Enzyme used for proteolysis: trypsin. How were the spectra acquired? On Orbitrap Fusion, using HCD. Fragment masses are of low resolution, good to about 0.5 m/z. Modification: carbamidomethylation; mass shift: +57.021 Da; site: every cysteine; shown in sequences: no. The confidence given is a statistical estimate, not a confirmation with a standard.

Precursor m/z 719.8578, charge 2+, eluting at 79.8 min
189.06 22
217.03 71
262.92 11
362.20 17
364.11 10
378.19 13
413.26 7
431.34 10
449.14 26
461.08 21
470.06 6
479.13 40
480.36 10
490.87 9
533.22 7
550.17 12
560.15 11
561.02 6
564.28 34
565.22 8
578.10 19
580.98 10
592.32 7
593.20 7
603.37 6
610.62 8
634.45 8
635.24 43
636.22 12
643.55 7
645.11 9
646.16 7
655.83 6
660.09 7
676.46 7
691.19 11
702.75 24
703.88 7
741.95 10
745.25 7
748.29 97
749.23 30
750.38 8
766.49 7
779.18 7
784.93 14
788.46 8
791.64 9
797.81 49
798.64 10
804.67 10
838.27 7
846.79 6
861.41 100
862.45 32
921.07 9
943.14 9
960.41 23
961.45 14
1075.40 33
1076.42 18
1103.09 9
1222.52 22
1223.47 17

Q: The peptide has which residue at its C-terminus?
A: Lysine, written K.

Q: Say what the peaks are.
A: 378.19 = y4; 449.14 = y5; 564.28 = y6; 635.24 = y7; 748.29 = y8; 861.41 = y9; 431.34 = y9 2+; 960.41 = y10; 1075.40 = y11; 1222.52 = y12; 676.46 = y13 2+; 217.03 = b2; 364.11 = b3; 479.13 = b4; 578.10 = b5; 691.19 = b6; 461.08 = b4-H2O; 560.15 = b5-H2O; 189.06 = a2; 550.17 = a5; 565.22 = y6 isotope; 636.22 = y7 isotope; 749.23 = y8 isotope; 862.45 = y9 isotope; 961.45 = y10 isotope; 1076.42 = y11 isotope; 1223.47 = y12 isotope

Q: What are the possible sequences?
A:
1. SEFDVILADAGSSK (secure)

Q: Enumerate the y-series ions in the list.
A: y4, y5, y6, y7, y8, y9, y10, y11, y12 and y13.